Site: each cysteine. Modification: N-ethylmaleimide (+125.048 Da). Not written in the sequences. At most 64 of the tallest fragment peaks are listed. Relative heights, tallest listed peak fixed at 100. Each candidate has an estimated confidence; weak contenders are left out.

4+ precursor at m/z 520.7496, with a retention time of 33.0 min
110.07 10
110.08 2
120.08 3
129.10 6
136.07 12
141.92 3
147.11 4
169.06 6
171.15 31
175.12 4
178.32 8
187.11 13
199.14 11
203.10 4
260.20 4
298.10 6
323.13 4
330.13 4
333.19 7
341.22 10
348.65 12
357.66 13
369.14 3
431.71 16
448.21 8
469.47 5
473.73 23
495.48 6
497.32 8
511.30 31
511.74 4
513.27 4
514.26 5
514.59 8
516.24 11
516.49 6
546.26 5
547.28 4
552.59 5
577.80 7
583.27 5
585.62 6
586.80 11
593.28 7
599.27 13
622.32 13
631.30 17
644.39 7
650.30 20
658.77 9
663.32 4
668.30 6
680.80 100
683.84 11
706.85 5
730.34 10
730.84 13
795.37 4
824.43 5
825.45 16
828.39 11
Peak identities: 473.73 y16^4, 650.30 y11^2, 631.30 y16^3, 357.66 y6^2, 348.65 y6-H2O^2, 683.84 b12^2, 828.39 y14^2, 516.24 p-H2O^4, 110.07 immonium H, 514.59 y13^3, 448.21 y4, 593.28 y10^2, 333.19 y3, 668.30 b6, 516.49 p-NH3^4, 585.62 y15^3, 495.48 y17^4, 583.27 b15^3, 706.85 y12^2, 514.26 int LRDE, 552.59 y14^3, 175.12 y1
Sequence: TSHVNELNSLRDEHDTGR
Certainty: 99%
Modifications: none
Theoretical neutral mass: 2078.9730 Da
Intensity explained: 33%
Cleavages seen: 12 of 17

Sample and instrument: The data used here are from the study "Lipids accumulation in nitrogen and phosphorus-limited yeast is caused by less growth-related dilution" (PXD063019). The study covers Yarrowia lipolytica and Rhodotorula toruloides. Sample details: strain: IFO0880; material: cells; method: label-free data-dependent acquisition, Orbitrap Fusion Lumos. The proteins underwent trypsin digestion. The spectra were recorded with HCD fragmentation.